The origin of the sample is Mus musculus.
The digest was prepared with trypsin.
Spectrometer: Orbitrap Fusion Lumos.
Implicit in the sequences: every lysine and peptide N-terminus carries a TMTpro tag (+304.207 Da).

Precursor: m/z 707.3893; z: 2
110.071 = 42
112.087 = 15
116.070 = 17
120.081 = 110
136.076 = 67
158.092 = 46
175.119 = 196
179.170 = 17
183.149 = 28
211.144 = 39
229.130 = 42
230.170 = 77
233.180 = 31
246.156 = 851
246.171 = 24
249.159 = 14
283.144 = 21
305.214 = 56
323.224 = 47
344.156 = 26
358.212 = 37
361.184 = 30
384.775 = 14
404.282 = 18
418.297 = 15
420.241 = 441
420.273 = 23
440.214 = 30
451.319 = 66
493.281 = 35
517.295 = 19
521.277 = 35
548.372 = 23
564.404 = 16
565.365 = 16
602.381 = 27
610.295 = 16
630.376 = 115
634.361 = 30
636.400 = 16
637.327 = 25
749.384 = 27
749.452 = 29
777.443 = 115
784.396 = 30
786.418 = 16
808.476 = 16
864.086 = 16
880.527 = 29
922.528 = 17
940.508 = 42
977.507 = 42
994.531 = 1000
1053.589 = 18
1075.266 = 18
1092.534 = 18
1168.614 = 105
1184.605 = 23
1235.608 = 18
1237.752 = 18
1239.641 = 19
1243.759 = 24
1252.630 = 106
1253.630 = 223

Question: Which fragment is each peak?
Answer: 175.12 y1, 246.16 y2, 361.18 y3, 637.33 y5, 784.40 y6, 994.53 y8, 420.24 b1, 517.30 b2, 630.38 b3, 777.44 b4, 940.51 b5, 1053.59 b6, 1168.61 b7, 1239.64 b8, 158.09 y1-NH3, 229.13 y2-NH3, 344.16 y3-NH3, 977.51 y8-NH3, 602.38 a3, 749.45 a4, 183.15 internal PL-CO, 211.14 internal PL, 358.21 internal PLF, 521.28 internal PLFY, 634.36 internal PLFYL, 749.38 internal PLFYLD, 112.09 imm(R-NH3), 120.08 imm(F), 136.08 imm(Y), 305.21 intact tag

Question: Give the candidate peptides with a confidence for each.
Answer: DPLFYLDAR (firm, 99%)